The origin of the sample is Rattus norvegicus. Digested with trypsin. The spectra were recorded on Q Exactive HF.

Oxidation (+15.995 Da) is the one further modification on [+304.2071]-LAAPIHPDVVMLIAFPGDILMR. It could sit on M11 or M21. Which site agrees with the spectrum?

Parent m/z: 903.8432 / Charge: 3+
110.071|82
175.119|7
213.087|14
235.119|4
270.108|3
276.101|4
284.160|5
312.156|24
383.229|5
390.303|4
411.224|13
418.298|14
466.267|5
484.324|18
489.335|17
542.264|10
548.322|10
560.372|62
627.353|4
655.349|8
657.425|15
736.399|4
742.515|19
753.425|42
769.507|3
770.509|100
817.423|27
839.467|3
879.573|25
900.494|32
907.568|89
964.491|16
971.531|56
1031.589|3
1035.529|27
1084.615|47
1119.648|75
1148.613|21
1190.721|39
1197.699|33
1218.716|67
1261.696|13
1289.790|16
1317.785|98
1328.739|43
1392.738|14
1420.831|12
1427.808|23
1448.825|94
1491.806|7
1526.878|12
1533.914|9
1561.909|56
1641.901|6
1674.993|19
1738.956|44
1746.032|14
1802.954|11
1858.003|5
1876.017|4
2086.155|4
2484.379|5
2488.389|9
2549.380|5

With the modification on M21 there is a fit to y7+ at 817.423, b11+ at 1448.825 and b12+ at 1561.909; with it on M11 there is not. Position of the modification: M21. Written out: [+304.2071]-LAAPIHPDVVMLIAFPGDILM[+15.9949]R.

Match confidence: 99%
Peaks accounted for:
175.119: y1+
548.322: y4+
817.423: y7+
964.491: y8+
1035.529: y9+
1148.613: y10+
1261.696: y11+
1392.738: y12+
1491.806: y13+
1802.954: y16+
418.298: b1+
489.335: b2+
560.372: b3+
657.425: b4+
770.509: b5+
907.568: b6+
1119.648: b8+
1218.716: b9+
1317.785: b10+
1448.825: b11+
1561.909: b12+
1674.993: b13+
1746.032: b14+
484.324: y4-CH4SO+
753.425: y7-CH4SO+
900.494: y8-CH4SO+
971.531: y9-CH4SO+
1084.615: y10-CH4SO+
1197.699: y11-CH4SO+
1328.739: y12-CH4SO+
1427.808: y13-CH4SO+
1526.878: y14-CH4SO+
1641.901: y15-CH4SO+
1738.956: y16-CH4SO+
1876.017: y17-CH4SO+
2086.155: y19-CH4SO+
390.303: a1+
742.515: a5+
879.573: a6+
1190.721: a9+
1289.790: a10+
1420.831: a11+
1533.914: a12+
213.087: PD internal
235.119: HP internal
270.108: PGD internal
312.156: PDV internal
411.224: PDVV internal
542.264: PDVVM internal
655.349: PDVVML internal
110.071: H immonium